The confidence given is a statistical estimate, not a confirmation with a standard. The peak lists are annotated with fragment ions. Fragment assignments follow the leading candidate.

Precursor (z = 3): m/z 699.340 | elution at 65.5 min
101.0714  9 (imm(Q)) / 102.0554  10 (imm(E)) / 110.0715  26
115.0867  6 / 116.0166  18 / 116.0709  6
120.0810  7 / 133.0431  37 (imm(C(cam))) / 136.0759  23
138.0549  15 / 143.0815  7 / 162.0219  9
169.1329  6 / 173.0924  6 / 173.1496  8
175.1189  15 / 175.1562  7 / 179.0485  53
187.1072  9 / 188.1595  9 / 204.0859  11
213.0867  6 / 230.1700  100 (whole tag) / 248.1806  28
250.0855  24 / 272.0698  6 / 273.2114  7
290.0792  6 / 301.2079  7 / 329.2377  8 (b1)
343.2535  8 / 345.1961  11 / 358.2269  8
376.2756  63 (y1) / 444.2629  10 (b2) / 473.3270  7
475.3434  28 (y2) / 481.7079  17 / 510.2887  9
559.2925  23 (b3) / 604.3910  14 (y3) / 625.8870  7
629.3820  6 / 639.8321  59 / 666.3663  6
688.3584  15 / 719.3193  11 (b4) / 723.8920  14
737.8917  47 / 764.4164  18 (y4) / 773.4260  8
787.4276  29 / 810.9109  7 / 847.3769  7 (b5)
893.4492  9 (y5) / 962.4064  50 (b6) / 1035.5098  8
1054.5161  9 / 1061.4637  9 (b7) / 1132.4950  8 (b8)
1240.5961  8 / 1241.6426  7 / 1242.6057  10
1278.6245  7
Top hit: [TMT6plex]-VDDC[Carbamidomethyl]QDVAAEC[Carbamidomethyl]EVK[TMT6plex]
Confidence: near certain
Chemical formula: C80[13C]8H144N20[15N]2O32S2
Intensity explained: 40%
Cleavages seen: 13 of 13
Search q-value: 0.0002
Organism: Equus caballus
Order taken from the database: none

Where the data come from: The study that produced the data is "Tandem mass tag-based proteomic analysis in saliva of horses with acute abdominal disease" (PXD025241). Biological source: Equus caballus. The study asks how the salivary proteome of horses changes with acute abdominal disease, to find possible biomarkers. Saliva from diseased horses and healthy horses was labelled with TMT 6-plex and run in multiplexed sets, each containing a pooled internal standard. The sample: material: saliva; mixed conditions: acute abdominal disease and healthy horses with pooled internal standard. The enzyme used for digestion was trypsin. Spectra were acquired on Q Exactive Plus.